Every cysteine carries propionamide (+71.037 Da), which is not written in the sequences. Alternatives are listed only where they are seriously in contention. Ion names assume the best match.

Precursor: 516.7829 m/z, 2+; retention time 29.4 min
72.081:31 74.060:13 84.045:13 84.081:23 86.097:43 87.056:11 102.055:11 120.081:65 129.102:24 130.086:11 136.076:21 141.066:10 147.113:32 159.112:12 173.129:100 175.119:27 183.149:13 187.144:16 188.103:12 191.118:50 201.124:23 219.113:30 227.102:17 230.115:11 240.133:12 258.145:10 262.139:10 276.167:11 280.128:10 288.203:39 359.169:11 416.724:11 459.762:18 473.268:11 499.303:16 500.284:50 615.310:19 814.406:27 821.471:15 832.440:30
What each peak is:
y1: 147.113
y2: 262.139
y7: 832.440
y7++: 416.724
y8++: 473.268
b2: 201.124
y1-H2O: 129.102
y1-NH3: 130.086
a2: 173.129
immonium V: 72.081
immonium K-NH3: 84.081
immonium L/I: 86.097
Best candidate: SLDDKVLDK
Probability: 0.99
PTMs: none
Theoretical neutral mass: 1031.5499 Da
Backbone bonds with an ion: 4 of 8
Stretches of unproven order: D3-L7

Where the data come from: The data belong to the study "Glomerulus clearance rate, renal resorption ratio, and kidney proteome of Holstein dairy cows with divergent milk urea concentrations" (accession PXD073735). Species: Bos taurus. The proteins had been digested by trypsin. Measurements were performed with Q Exactive HF as the instrument.